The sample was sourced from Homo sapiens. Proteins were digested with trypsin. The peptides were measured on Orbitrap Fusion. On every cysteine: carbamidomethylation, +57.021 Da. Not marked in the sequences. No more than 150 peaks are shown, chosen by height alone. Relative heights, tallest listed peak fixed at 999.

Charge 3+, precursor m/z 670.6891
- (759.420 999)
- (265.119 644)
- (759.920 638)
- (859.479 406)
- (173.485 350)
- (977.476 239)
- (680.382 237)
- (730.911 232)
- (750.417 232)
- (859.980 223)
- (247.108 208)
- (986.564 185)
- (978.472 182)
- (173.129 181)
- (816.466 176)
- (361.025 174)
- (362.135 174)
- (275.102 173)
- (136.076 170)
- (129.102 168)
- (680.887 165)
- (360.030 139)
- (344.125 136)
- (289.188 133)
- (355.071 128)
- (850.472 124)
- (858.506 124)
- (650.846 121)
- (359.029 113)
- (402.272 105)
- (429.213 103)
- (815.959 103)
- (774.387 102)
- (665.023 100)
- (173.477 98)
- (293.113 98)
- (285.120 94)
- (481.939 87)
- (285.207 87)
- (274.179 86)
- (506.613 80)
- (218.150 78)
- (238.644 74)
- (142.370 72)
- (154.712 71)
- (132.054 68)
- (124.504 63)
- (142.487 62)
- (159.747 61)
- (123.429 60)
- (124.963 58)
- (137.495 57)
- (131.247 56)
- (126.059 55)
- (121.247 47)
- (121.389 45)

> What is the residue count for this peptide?
Peptide length = 19 residues.

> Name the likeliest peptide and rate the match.
EYSIGTGSTKQEAKQLAAK
ID confidence: high

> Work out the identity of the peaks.
218.15 is y2+, 289.19 is y3+, 402.27 is y4+, 858.51 is y8+, 986.56 is y9+, 680.38 is y13++, 730.91 is y14++, 759.42 is y15++, 815.96 is y16++, 859.48 is y17++, 293.11 is b2+, 129.10 is y1-H2O+, 750.42 is y15-H2O++, 850.47 is y17-H2O++, 275.10 is b2-H2O+, 362.14 is b3-H2O+, 265.12 is a2+, 136.08 is immonium Y, 680.89 is y13++ isotope, 759.92 is y15++ isotope, 816.47 is y16++ isotope, 859.98 is y17++ isotope

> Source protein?
Interferon-induced, double-stranded RNA-activated protein kinase (EIF2AK2, P19525), residues 141 to 159.

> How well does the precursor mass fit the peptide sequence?
Error +1.3 ppm vs. calculated m/z 670.6883.

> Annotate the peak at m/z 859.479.
Ion y17++ is the peak at m/z 859.479: the last 17 residues (SIGTGSTKQEAKQLAAK), charge 2+.

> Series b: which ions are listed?
b2.